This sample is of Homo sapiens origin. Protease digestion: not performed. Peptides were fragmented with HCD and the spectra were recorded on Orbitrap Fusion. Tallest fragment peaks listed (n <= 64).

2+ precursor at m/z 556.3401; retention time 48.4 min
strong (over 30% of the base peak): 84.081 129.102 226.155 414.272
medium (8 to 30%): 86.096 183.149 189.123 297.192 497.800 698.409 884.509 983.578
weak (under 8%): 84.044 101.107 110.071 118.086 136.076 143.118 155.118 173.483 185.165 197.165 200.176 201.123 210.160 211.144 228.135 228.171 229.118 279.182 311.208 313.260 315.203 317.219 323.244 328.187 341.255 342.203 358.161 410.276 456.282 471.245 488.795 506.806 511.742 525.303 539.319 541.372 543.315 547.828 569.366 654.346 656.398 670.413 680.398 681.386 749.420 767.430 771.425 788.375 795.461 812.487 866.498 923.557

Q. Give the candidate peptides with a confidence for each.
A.
  KVLDLEPKAV (99%)

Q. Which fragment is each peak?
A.
118.09	y1
189.12	y2
317.22	y3
414.27	y4
543.32	y5
656.40	y6
771.43	y7
884.51	y8
983.58	y9
228.17	b2
341.26	b3
456.28	b4
569.37	b5
698.41	b6
795.46	b7
923.56	b8
497.80	b9^2+
525.30	y5-H2O
866.50	y8-H2O
210.16	b2-H2O
211.14	b2-NH3
323.24	b3-H2O
680.40	b6-H2O
681.39	b6-NH3
488.80	b9-H2O^2+
101.11	a1
200.18	a2
313.26	a3
541.37	a5
670.41	a6
547.83	precursor-NH3^2+
297.19	PKA internal
328.19	VLD internal
342.20	LDL internal
358.16	DLE internal
471.25	LDLE internal
84.04	Imm-E-H2O
84.08	Imm-K-NH3
86.10	Imm-L/I

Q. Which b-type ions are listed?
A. b2, b3, b4, b5, b6, b7, b8 and b9.